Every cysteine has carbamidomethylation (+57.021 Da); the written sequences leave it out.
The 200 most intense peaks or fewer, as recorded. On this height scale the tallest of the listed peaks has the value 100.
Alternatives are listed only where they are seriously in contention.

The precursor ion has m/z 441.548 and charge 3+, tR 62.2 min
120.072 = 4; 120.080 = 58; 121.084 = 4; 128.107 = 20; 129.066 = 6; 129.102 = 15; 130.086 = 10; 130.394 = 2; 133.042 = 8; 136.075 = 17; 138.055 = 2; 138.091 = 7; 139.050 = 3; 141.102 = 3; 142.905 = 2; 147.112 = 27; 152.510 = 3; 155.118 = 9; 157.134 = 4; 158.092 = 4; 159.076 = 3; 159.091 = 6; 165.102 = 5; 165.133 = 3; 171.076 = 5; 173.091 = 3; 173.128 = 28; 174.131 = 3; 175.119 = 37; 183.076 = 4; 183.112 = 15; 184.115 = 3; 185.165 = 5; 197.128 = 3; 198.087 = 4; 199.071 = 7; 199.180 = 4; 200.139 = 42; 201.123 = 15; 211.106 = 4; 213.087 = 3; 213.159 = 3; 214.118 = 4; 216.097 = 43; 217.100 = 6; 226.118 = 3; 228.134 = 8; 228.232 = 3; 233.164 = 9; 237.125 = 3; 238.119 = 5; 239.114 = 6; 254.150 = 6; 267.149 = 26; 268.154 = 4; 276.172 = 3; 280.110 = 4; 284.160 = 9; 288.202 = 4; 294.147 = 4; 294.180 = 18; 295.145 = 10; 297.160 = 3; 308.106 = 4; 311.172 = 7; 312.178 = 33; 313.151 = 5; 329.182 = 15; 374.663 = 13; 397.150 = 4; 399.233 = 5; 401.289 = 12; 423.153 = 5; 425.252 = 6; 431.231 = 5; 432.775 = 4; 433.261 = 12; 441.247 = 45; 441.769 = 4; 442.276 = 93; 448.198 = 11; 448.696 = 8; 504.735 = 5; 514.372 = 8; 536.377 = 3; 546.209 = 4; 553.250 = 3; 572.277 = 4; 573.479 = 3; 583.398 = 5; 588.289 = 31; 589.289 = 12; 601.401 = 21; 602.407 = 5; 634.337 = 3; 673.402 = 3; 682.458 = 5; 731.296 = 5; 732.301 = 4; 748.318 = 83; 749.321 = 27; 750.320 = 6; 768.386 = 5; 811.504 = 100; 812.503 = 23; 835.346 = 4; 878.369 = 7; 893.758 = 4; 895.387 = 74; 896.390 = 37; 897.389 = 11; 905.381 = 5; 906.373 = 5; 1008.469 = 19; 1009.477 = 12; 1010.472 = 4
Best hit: VTNLFCFEHR (very high, 99%)
Mods: only the fixed ones
Backbone bonds with an ion: 7 of 9
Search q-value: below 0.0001
Protein: Zinc finger protein-like 1 (ZFPL1, O95159)
Residues: 11-20
Observed mass: 1321.622 Da
Annotated peaks: imm F (120.08), imm F 13C (121.08), imm C(cam) (133.04), y_1-NH3 (158.09), a_2 (173.13), a_2 13C (174.13), y_1 (175.12), b_2-H2O (183.11), b_2-H2O 13C (184.12), b_2 (201.12), TNL-H2O internal (311.17), y_2 (312.18), TNL internal (329.18), y_5++ (374.66), y_6++ (448.20), y_6++ 13C (448.70), y_7++ (504.74), y_8-NH3++ (553.25), y_4 (588.29), y_4 13C (589.29), y_5-NH3 (731.30), y_5-NH3 13C (732.30), y_5 (748.32), y_5 13C (749.32), y_5 13C2 (750.32), y_6 (895.39), y_6 13C (896.39), y_6 13C2 (897.39), y_7 (1008.47), y_7 13C (1009.48), y_7 13C2 (1010.47)

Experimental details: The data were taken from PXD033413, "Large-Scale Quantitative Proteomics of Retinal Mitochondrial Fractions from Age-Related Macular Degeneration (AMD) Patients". Organism of origin: Homo sapiens. Digestion of the proteins employed trypsin. Instrument | Orbitrap Fusion Lumos.